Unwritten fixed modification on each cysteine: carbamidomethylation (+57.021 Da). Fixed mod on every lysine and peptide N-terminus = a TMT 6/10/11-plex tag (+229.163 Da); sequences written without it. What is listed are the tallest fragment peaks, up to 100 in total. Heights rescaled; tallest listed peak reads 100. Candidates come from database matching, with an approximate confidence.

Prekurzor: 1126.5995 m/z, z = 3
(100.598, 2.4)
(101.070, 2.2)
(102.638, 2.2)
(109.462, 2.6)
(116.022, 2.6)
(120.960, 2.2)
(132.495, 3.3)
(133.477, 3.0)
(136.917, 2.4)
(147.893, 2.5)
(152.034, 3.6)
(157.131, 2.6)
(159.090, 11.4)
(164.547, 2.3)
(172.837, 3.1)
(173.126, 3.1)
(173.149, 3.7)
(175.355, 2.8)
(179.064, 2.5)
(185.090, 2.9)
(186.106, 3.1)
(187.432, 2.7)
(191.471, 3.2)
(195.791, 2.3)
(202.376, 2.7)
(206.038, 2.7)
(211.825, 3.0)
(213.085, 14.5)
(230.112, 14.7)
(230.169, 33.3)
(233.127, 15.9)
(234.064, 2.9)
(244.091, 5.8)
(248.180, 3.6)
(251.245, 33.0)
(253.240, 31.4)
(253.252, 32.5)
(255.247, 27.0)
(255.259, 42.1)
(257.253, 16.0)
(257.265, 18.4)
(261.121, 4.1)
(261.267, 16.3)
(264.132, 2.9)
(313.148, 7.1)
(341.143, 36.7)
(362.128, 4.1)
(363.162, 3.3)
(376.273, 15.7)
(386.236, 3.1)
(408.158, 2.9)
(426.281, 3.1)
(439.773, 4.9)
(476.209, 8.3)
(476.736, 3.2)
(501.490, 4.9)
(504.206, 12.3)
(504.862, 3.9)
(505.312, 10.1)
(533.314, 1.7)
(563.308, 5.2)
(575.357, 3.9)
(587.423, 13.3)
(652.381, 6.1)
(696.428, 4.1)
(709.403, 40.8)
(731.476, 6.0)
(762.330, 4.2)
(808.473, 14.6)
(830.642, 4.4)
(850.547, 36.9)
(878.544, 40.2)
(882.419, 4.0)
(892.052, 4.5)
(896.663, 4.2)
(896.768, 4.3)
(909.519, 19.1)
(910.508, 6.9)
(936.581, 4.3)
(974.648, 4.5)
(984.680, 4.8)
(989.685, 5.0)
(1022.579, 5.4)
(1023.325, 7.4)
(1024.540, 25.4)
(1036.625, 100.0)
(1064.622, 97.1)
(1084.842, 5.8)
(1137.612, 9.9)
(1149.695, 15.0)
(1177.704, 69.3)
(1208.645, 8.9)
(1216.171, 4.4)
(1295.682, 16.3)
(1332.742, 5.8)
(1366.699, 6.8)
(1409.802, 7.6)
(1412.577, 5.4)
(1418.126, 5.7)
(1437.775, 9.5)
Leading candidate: KGSFWIPYPDQYAASALDTVGFEK (99%)
Molecular formula: C151[13C]12H240N31[15N]3O43; Calculated monoisotopic mass: 3376.7952 Da; Matched intensity: 55%; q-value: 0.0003; Observed mass: 3376.777 Da
Annotated peaks: 101.070 immonium Q | 159.090 immonium W | 230.112 int(AAS) | 230.169 cleaved tag | 341.143 int(PDQ) | 363.162 int(QYA) | 376.273 y1 | 439.773 b4^2 | 504.206 int(YPDQ) | 505.312 y2 | 587.423 b1 | 652.381 y3 | 709.403 y4 | 731.476 b3 | 808.473 y5 | 850.547 a4 | 878.544 b4 | 909.519 y6 | 1024.540 y7 | 1036.625 a5 | 1064.622 b5 | 1177.704 b6 | 1295.682 y10 | 1437.775 y12

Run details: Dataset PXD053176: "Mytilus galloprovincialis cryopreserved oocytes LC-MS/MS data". Organism(s): Mytilus galloprovincialis. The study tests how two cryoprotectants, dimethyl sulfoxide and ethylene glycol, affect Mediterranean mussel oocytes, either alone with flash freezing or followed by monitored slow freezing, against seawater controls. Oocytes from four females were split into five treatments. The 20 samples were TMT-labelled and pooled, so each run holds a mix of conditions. Sample details: material: oocytes; multiplexed conditions: seawater control, DMSO 1.5 M, ethylene glycol 1.5 M, each cryoprotectant with flash freezing or monitored slow freezing; fraction: 7. The proteins were cleaved with trypsin. Instrument used: LTQ Orbitrap Elite.